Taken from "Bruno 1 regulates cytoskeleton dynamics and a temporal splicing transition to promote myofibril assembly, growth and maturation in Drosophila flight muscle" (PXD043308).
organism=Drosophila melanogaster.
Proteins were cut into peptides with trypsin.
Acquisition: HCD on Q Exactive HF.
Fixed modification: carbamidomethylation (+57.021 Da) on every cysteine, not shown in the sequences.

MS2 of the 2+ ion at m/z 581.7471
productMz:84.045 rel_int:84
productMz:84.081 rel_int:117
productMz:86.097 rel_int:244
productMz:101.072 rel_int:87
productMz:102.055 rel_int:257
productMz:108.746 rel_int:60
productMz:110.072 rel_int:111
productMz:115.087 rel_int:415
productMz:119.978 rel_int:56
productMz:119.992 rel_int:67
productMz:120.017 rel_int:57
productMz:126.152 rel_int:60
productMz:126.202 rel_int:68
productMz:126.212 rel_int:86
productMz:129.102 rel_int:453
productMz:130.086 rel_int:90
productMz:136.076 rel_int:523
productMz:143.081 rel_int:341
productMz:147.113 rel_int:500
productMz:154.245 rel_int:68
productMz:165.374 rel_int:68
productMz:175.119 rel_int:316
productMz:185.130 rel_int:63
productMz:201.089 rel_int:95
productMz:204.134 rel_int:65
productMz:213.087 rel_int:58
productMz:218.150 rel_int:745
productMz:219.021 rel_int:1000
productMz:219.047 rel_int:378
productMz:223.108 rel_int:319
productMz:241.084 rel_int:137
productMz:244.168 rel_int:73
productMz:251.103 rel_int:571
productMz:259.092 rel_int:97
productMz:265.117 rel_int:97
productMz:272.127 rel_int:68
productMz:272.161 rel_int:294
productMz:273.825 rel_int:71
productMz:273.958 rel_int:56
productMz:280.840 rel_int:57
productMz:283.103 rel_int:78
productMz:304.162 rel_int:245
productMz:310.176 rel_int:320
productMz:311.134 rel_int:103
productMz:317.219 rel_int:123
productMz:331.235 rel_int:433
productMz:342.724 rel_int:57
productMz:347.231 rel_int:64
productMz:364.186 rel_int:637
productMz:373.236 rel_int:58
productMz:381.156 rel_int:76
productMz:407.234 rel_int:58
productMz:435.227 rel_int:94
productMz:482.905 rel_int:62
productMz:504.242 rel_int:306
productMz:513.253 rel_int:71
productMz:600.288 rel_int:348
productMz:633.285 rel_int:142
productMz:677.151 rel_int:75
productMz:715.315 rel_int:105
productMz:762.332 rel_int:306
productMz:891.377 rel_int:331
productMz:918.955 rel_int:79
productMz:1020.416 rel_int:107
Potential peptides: {"AAEEEEAEER": 0.99}
PTMs: none
Elemental formula: C45H71N13O23
Mass error: +0.9 ppm
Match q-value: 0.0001
From protein: Without children, isoform B (woc, A8JRE3)
Observed mass: 1161.480 Da
Identified fragments:
a2	115.087
b2	143.081
y7	891.377
y1	175.119
y4	504.242
y6	762.332
Imm-E	102.055
y2	304.162
y5	633.285
y8	1020.416
Imm-E-H2O	84.045
b3	272.127